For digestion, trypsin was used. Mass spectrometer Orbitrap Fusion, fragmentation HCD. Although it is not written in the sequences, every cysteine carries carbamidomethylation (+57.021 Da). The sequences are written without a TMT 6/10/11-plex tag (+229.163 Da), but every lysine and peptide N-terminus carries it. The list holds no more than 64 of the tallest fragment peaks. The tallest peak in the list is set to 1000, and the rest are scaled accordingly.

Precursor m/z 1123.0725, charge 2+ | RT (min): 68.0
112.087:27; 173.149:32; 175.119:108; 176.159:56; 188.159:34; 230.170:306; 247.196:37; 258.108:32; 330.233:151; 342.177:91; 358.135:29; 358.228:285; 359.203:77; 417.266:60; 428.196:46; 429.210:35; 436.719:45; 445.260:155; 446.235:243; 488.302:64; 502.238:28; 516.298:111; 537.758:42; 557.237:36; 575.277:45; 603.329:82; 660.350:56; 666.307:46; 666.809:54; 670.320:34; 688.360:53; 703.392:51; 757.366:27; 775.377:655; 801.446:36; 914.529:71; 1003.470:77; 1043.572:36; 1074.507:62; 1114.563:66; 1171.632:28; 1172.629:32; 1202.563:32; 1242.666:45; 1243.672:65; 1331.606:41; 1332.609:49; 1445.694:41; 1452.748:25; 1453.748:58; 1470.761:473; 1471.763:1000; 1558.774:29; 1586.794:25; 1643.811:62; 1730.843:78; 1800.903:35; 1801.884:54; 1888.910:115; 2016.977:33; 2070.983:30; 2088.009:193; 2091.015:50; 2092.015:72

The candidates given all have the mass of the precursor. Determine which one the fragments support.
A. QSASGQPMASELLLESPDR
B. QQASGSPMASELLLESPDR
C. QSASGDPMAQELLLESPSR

(C)
Matched ions (b and y): 8 for A, 3 for B and 21 for C.

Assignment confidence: 99%
Matched peaks:
175.12 y1+
359.20 y3+
446.24 y4+
575.28 y5+
688.36 y6+
801.45 y7+
914.53 y8+
1043.57 y9+
1171.63 y10+
1242.67 y11+
1470.76 y13+
358.23 b1+
445.26 b2+
516.30 b3+
603.33 b4+
660.35 b5+
775.38 b6+
1003.47 b8+
1074.51 b9+
1202.56 b10+
1331.61 b11+
342.18 y3-NH3+
429.21 y4-NH3+
1452.75 y13-H2O+
757.37 b6-H2O+
330.23 a1+
417.27 a2+
488.30 a3+
1114.56 precursor-NH3++
258.11 internal QE
428.20 internal PMAQ
557.24 internal PMAQE
670.32 internal PMAQEL
112.09 imm R-NH3
230.17 intact tag
1172.63 y10+ isotope
1243.67 y11+ isotope
1332.61 b11+ isotope